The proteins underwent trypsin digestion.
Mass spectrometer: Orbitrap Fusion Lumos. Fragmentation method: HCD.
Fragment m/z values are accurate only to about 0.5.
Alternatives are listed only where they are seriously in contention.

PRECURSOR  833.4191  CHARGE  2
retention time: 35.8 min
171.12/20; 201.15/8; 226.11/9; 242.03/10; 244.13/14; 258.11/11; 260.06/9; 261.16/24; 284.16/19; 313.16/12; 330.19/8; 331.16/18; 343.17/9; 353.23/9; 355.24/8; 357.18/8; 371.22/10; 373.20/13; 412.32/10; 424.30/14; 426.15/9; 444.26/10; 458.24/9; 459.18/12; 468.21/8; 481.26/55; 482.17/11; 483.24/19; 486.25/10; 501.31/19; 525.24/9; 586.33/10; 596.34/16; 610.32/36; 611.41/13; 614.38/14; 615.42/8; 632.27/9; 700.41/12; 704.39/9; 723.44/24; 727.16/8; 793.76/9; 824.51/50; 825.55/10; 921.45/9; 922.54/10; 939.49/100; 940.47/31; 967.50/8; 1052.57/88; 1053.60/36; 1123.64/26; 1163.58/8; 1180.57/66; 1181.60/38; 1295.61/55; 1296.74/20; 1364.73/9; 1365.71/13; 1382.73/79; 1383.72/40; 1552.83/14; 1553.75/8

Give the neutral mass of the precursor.
Mass (neutral) 1664.824 Da, computed as (m/z − 1.00728) × 2.

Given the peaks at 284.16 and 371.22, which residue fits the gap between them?
The gap amounts to 87.06; the matching residue is serine (S) at residue mass 87.03.

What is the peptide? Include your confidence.
LGLSDGAIDTLEGYNK
Reliability: very strong

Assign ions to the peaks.
y8 (939.49), y9 (1052.57), y13 (1382.73), y11 (1180.57), y4 (481.26), y12 (1295.61), y13 isotope (1383.72), y11 isotope (1181.60), y9 isotope (1053.60), y5 (610.32), y8 isotope (940.47), y10 (1123.64), y2 (261.16), y6 (723.44), b2 (171.12), y12 isotope (1296.74), b3 (284.16), b7-H2O (596.34), y15 (1552.83), y2-NH3 (244.13), y3 (424.30), b7 (614.38), y5 isotope (611.41), y13-NH3 (1365.71), y4 isotope (482.17), y8-NH3 (922.54), b4 (371.22), b5 (486.25), a7 (586.33), y13-H2O (1364.73), b4-H2O (353.23), a5 (458.24), b6-H2O (525.24), y8-H2O (921.45), y15 isotope (1553.75), b5-H2O (468.21), y11-NH3 (1163.58)

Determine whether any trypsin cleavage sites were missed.
Missed cleavages: none.

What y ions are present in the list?
y2, y3, y4, y5, y6, y8, y9, y10, y11, y12, y13 and y15.

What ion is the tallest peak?
The ion y8 accounts for m/z 939.49: the last 8 residues (DTLEGYNK), charge 1+.